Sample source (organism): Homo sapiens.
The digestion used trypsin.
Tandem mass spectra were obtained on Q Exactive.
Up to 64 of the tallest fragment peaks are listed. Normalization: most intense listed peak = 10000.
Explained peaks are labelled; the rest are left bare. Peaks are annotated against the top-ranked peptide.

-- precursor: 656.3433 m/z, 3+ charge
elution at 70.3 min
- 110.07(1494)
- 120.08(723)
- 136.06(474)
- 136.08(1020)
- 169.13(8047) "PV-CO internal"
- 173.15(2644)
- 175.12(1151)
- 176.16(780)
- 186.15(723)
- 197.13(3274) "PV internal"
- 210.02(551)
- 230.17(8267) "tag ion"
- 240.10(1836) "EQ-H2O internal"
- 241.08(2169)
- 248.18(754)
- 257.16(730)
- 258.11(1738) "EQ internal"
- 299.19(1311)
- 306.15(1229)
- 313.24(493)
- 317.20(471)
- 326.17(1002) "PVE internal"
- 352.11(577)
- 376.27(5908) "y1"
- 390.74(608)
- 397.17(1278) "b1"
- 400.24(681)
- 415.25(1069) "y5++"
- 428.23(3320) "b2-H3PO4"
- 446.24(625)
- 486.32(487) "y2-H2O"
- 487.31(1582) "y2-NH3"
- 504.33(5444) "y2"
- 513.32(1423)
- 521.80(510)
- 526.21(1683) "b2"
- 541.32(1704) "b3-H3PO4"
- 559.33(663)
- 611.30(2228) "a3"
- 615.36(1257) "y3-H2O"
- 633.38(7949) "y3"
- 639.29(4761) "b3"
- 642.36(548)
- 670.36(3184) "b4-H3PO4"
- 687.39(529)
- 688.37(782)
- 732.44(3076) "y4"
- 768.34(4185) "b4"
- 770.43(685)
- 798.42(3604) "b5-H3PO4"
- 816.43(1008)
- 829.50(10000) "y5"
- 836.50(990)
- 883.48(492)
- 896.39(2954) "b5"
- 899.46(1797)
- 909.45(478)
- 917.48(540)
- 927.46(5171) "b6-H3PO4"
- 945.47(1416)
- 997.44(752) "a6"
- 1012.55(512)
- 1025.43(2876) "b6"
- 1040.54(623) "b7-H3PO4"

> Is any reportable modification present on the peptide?
Yes, record a TMT 6/10/11-plex tag on the N-terminus, phosphorylation on S1 and a TMT 6/10/11-plex tag on K12.

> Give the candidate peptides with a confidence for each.
[+229.1629]-S[+79.9663]EIEQEIPVEQK[+229.1629]
ID confidence: near certain, 99%